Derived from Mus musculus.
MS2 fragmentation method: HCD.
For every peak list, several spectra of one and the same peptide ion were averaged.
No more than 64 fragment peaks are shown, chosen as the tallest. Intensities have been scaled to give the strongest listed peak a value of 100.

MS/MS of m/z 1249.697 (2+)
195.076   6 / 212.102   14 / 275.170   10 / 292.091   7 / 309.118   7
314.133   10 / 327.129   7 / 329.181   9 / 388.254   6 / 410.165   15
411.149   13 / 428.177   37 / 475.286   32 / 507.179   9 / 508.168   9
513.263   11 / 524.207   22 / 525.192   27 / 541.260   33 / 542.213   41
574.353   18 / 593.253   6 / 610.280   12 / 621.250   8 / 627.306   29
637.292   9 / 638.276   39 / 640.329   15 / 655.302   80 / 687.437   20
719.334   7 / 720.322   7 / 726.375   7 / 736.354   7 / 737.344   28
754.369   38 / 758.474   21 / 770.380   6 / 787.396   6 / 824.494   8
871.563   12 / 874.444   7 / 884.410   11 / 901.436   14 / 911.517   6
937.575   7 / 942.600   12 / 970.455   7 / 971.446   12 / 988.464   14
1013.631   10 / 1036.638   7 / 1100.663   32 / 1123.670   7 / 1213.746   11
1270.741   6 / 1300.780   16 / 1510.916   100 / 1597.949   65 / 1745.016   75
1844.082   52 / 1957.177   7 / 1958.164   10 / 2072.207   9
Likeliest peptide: NPDTNIVFSPLSISAALAIVSLGAK (low, 50%) or NPDTNIVFSPLSISAALALVSLGAK (low, 50%)
I/L variants: identical fragment masses.
Peaks accounted for under the best match: {"y3+": 275.170, "y4+": 388.254, "y5+": 475.286, "y6+": 574.353, "y7+": 687.437, "y8+": 758.474, "y9+": 871.563, "y10+": 942.600, "y11+": 1013.631, "y12+": 1100.663, "y13+": 1213.746, "y14+": 1300.780, "y16+": 1510.916, "y17+": 1597.949, "y18+": 1745.016, "y19+": 1844.082, "y20+": 1957.177, "b2+": 212.102, "b3+": 327.129, "b4+": 428.177, "b5+": 542.213, "b6+": 655.302, "b7+": 754.369, "b8+": 901.436, "b9+": 988.464, "b2-NH3+": 195.076, "b3-H2O+": 309.118, "b4-H2O+": 410.165, "b4-NH3+": 411.149, "b5-H2O+": 524.207, "b5-NH3+": 525.192, "b6-H2O+": 637.292, "b6-NH3+": 638.276, "b7-H2O+": 736.354, "b7-NH3+": 737.344, "b8-NH3+": 884.410, "b9-H2O+": 970.455, "b9-NH3+": 971.446, "a6+": 627.306, "a7+": 726.375, "internal PDT": 314.133, "internal TNI": 329.181, "internal PDTNI": 541.260, "internal PDTNIV": 640.329, "y20+ iso1": 1958.164}